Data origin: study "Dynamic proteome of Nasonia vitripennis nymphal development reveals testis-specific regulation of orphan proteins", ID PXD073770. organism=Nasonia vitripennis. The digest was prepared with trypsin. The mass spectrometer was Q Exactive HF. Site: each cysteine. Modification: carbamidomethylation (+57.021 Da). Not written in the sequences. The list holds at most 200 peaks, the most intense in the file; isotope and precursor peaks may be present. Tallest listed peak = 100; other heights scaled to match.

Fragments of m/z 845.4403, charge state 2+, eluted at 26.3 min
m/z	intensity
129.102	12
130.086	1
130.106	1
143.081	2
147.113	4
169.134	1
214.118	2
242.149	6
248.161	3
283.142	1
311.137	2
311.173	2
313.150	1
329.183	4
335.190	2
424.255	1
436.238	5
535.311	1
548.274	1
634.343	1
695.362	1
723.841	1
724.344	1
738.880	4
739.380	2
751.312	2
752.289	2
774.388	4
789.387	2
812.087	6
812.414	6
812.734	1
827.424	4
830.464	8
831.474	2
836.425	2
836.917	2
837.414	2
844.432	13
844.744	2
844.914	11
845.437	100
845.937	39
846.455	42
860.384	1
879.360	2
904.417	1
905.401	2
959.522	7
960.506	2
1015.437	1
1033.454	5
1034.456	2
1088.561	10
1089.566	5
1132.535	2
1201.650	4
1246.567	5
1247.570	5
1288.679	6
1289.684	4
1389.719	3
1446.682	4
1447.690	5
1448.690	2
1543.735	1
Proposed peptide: AAASTSIEEPVRETTK
Reliability: very strong, 99%
Elemental formula: C70H120N20O28
Error: +4.7 ppm
Matched intensity: 59%
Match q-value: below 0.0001
Measured neutral mass: 1688.866 Da
Fragment ions: [(129.102, "y1-H2O"), (130.086, "y1-NH3"), (130.106, "y1-H2O+i"), (143.081, "b2"), (147.113, "y1"), (214.118, "b3"), (248.161, "y2"), (283.142, "b4-H2O"), (634.343, "y5"), (695.362, "y12²⁺"), (738.880, "y13²⁺"), (739.380, "y13²⁺+i"), (774.388, "y14²⁺"), (830.464, "y7"), (831.474, "y7+i"), (836.425, "p-H2O²⁺"), (845.437, "p²⁺"), (845.937, "p²⁺+i"), (860.384, "b9"), (959.522, "y8"), (1088.561, "y9"), (1089.566, "y9+i"), (1201.650, "y10"), (1288.679, "y11"), (1289.684, "y11+i"), (1389.719, "y12"), (1543.735, "b15")]